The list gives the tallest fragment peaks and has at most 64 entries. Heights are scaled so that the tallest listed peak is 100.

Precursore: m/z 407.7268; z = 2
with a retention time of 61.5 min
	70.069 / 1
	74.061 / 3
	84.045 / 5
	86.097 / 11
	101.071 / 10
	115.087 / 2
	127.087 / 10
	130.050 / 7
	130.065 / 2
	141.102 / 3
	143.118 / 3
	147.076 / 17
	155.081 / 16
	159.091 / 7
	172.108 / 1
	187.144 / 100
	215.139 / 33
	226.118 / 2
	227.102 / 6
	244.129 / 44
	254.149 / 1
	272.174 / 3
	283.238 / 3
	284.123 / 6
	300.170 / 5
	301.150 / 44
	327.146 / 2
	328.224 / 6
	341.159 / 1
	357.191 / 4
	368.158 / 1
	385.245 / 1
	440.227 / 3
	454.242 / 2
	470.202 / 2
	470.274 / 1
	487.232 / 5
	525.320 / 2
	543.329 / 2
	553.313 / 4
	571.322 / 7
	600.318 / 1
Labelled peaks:
mz,ion
74.06,a1
84.05,imm. Q-NH3
86.10,imm. L/I
101.07,imm. Q
127.09,int. GP-CO
130.05,y1-NH3
147.08,y1
155.08,int. GP
159.09,imm. W
187.14,a2
215.14,b2
226.12,y2-H2O
227.10,y2-NH3
244.13,y2
272.17,int. LW-CO
284.12,y3-NH3
300.17,int. LW
301.15,y3
328.22,b3
341.16,int. WGP
357.19,int. LWG
454.24,int. LWGP
470.20,y4-NH3
470.27,int. ILWG
487.23,y4
543.33,a5
553.31,b5-H2O
571.32,b5
600.32,y5
Sequence: TILWGPQ
Confidence: 0.98
Modifications: none
Error: +0.7 ppm
Explained intensity: 93%
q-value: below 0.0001
Protein: Beta-glucosidase cel3A (SMACR_05638, A0A8S8ZIP8)
Position in protein: 289-295
Species: Sordaria macrospora
Precursor neutral mass: 813.439 Da
Order not shown by the fragments: T1-I2

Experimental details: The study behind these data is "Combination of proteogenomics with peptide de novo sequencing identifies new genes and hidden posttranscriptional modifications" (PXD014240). Sample organism: Sordaria macrospora. Experimental condition: strain: R19027 (wild type); genotype: wild type; genome: PRJNA391581; material: mycelium; time: 7 days; medium: BMM liquid medium; method: trypsin digestion, pH 8. For digestion, trypsin was used.